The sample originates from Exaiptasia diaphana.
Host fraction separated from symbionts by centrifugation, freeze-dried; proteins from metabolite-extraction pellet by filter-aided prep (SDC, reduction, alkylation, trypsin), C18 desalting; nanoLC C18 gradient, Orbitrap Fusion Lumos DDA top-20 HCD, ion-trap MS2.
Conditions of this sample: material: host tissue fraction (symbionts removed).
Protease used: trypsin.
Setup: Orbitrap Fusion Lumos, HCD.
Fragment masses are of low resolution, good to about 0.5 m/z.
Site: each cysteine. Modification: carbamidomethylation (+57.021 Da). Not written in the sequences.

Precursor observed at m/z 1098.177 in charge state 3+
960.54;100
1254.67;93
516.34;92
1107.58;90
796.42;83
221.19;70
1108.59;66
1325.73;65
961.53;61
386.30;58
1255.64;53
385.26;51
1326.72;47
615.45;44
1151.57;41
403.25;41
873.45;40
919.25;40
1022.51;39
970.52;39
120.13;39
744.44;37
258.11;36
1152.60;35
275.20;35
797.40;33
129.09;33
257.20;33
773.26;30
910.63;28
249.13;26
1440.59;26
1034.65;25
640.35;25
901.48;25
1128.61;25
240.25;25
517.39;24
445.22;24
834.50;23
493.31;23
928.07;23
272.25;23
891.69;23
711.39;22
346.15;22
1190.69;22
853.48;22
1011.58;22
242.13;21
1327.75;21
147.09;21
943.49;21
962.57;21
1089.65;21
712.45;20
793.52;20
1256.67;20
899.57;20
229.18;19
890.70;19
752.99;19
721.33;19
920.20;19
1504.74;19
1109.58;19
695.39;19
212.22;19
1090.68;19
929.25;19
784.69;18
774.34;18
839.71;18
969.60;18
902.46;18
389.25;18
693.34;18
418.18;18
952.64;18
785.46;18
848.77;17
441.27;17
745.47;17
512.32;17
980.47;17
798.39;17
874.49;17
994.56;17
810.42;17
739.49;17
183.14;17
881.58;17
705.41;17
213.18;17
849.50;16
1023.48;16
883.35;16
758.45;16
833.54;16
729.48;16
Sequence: TFNNYRPEECEQQTGLAFFSEEVLQQK
Confidence in the match: almost certain
Other possibilities: none found
Modified residues: only the fixed ones; Bond coverage: 19 of 26; Species: Exaiptasia diaphana; Observed mass: 3291.509 Da; Order taken from the database: T1-F2, N3-Y5, P7-E8, C10-E11, Q12-T14
Marked peaks: y1 at 147.09, y2 at 275.20, y3 at 403.25, y4 at 516.34, y5 at 615.45, y6 at 744.44, y7 at 873.45, y8 at 960.54, y9 at 1107.58, y10 at 1254.67, y11 at 1325.73, b2 at 249.13, b5 at 640.35, b6 at 796.42, b8 at 1022.51, b9 at 1151.57, b11 at 1440.59, b14²⁺ at 899.57, b15²⁺ at 928.07, y1-H2O at 129.09, y2-H2O at 257.20, y3-H2O at 385.26, y8-NH3 at 943.49, b3-NH3 at 346.15, a2 at 221.19, immonium F at 120.13, y4+i at 517.39, y6+i at 745.47, b6+i at 797.40, y7+i at 874.49, y8+i at 961.53, b8+i at 1023.48, y9+i at 1108.59, b9+i at 1152.60, y10+i at 1255.64, y11+i at 1326.72